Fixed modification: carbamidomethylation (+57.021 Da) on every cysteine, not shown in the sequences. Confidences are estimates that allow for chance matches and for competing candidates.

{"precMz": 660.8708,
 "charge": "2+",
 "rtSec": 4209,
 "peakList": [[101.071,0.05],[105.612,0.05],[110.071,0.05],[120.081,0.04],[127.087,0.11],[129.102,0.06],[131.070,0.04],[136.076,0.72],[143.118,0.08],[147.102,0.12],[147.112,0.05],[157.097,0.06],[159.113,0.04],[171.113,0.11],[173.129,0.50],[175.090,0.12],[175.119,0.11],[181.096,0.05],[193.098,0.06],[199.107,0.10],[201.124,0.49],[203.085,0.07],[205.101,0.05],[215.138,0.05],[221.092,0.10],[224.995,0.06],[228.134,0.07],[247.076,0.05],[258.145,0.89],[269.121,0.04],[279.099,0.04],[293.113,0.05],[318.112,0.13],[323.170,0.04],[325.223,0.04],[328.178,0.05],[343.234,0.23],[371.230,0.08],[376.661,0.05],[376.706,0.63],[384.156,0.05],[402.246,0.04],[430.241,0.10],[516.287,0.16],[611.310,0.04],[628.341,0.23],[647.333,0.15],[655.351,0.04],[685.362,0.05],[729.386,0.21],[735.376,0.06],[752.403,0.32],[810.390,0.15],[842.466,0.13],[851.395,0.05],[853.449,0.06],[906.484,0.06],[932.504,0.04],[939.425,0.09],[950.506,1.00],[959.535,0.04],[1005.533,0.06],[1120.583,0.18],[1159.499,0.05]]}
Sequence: TVGLPTPPQPGTR
Confidence: confident
Mods: none; Chemical formula: C58H97N17O18; Calculated monoisotopic mass: 1319.7197 Da; Precursor error: +5.5 ppm; Explained intensity: 56%; Backbone bonds with an ion: 8 of 12; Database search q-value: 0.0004; Source protein: Uncharacterized protein (CHLRE_13g567500v5, A0A2K3CZI3); Species: Chlamydomonas reinhardtii
Assigned peaks:
ion	m/z
immonium Q	101.071
int. VG-CO	129.102
int. GL-CO	143.118
int. VG	157.097
int. GL	171.113
a2+	173.129
y1+	175.119
int. PT-H2O	181.096
int. PT	199.107
b2+	201.124
b3+	258.145
int. PPQ	323.170
y6++	328.178
a4+	343.234
b4+	371.230
y7++	376.706
y4+	430.241
y6+	655.351
y7-NH3+	735.376
y7+	752.403
y8+	853.449
y9+	950.506
Likely co-fragmented peptide: AMDYLTPEQVR/2 at m/z 661.82, with b2+ 203.085, b3+ 318.112, y3+ 402.246, y5+ 628.341, y6+ 729.386, y8+ 1005.533

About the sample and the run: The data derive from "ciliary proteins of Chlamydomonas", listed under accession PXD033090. The sample material stems from Chlamydomonas reinhardtii. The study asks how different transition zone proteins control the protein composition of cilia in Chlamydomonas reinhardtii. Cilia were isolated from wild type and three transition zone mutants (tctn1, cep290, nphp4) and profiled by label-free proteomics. Sample conditions: strain: 21gr (CC-1690, mt+); genotype: wild type; material: cilia. Peptides were produced with trypsin as the protease. Instrument: Q Exactive HF (fragmentation by HCD).